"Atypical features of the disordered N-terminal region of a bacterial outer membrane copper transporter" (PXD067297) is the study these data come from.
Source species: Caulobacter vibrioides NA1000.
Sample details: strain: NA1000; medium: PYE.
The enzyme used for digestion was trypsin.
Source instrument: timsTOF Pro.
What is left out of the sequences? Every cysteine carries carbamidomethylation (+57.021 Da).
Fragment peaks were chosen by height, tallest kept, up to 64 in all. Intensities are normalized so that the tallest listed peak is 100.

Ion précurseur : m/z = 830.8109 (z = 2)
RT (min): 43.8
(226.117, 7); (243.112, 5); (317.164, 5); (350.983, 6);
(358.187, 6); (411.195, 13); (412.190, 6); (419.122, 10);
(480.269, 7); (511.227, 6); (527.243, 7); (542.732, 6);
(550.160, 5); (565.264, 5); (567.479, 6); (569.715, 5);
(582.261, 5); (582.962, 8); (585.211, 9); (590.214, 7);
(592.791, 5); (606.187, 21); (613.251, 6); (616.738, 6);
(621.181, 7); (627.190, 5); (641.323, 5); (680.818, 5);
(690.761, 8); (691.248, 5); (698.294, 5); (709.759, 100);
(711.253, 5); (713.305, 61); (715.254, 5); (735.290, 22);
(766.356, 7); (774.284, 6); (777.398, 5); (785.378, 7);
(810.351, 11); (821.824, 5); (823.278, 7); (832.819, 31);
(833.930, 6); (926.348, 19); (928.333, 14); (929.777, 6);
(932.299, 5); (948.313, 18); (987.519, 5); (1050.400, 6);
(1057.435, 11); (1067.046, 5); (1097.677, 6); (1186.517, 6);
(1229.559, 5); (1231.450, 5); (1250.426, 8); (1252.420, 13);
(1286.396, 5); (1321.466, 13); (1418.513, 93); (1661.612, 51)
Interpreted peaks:
y15+ 1418.51
b10+ 713.31
y5+ 606.19
y9+ 948.31
y14+ 1321.47
b6+ 411.20
b11+ 810.35
y13+ 1250.43
GAP internal 226.12
b9+ 582.26
b4+ 243.11
b16-H2O+ 1231.45
Likeliest peptide: GGGAPAGGGMPGGMGDMDF with a sodium ion in place of a proton (+21.982 Da); the site is not settled - uncertain, 40%
Observed mass: 1659.607 Da